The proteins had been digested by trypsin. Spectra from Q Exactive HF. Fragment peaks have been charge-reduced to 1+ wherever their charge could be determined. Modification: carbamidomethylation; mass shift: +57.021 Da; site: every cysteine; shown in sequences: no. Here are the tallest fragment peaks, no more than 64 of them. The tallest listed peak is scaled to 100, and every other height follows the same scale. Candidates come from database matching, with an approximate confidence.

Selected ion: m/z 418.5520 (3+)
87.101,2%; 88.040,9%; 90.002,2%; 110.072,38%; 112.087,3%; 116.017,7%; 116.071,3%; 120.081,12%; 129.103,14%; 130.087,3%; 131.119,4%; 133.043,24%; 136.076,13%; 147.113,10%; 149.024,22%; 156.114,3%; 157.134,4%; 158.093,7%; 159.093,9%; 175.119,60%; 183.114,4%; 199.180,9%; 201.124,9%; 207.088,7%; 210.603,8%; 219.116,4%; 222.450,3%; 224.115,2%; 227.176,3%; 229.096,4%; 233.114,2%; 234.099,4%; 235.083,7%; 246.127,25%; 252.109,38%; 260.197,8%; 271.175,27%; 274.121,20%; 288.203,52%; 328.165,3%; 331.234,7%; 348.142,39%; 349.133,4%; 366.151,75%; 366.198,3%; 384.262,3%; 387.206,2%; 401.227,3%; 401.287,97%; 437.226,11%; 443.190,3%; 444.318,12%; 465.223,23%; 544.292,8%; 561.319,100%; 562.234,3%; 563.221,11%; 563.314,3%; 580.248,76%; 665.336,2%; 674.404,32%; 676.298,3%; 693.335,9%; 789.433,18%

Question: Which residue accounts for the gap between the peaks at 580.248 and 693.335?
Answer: Peak-to-peak difference 113.087; matches leucine or isoleucine (L/I), residue mass 113.084.

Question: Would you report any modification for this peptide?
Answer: No, nothing to report.

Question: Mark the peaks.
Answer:
mz,ion
175.119,y1 +R
288.203,y2 +I
401.287,y3 +I
561.319,y4 +C
674.404,y5 +L
789.433,y6 +D
252.109,b2 +HN
366.151,b3 +N
465.223,b4 +V
233.114,b4²⁺
580.248,b5 +D
693.335,b6 +L
158.093,y1-NH3
271.175,y2-NH3
384.262,y3-NH3
544.292,y4-NH3
234.099,b2-H2O
235.083,b2-NH3
348.142,b3-H2O
562.234,b5-H2O
563.221,b5-NH3
224.115,a2
437.226,a4
665.336,a6
199.180,int. II-CO
227.176,int. II
229.096,int. NN
246.127,int. LC-CO
274.121,int. LC
328.165,int. NNV
387.206,int. LCI
443.190,int. NNVD
88.040,Imm-D
110.072,Imm-H
112.087,Imm-R-NH3
133.043,Imm-C(cam)

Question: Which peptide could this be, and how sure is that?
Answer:
1) HNNVDLCIIR	very strong, 99%

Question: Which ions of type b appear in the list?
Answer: b2, b3, b4, b5 and b6.